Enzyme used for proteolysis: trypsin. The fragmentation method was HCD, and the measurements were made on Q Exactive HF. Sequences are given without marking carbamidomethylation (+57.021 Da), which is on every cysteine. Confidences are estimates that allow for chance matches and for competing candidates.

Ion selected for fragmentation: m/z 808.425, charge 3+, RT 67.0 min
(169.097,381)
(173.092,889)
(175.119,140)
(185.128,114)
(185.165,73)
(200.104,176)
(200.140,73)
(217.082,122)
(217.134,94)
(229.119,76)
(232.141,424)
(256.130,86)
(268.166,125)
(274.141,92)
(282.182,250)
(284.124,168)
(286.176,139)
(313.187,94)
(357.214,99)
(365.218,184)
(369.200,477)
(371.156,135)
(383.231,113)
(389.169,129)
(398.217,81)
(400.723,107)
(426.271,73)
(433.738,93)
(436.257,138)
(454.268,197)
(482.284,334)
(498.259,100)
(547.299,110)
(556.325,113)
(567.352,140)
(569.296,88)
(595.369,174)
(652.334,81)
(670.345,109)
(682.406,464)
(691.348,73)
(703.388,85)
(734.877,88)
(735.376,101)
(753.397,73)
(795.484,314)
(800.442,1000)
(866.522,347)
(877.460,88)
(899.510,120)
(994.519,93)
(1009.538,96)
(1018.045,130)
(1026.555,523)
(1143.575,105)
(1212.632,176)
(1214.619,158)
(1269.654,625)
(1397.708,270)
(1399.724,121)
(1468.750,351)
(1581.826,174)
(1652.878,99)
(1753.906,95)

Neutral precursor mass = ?
Take the m/z, subtract 1.00728, multiply what remains by 3, and you get 2422.253 Da.

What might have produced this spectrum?
TATDPALTALAQGWCALSLLHGR
ID confidence: 99%
Next best: none

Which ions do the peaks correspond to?
169.097 internal-PA, 173.092 b2, 175.119 y1, 185.128 internal-AL, 200.104 internal-AQ, 217.082 internal-TD, 232.141 y2, 256.130 b3-18, 268.166 internal-ALT-18, 274.141 b3, 282.182 internal-PAL, 284.124 internal-DPA, 286.176 internal-ALT, 313.187 internal-LAQ, 357.214 internal-ALTA, 369.200 y3, 371.156 b4-18, 383.231 internal-PALT, 389.169 b4, 454.268 internal-PALTA, 482.284 y4, 567.352 internal-PALTAL, 595.369 y5, 652.334 b7-18, 670.345 b7, 682.406 y6, 734.877 y13^2, 735.376 y13^2 13C, 795.484 y7, 866.522 y8, 877.460 y16^2, 1018.045 y19^2, 1026.555 b11, 1212.632 y10, 1269.654 y11, 1397.708 b14, 1468.750 y13, 1581.826 y14, 1652.878 y15, 1753.906 y16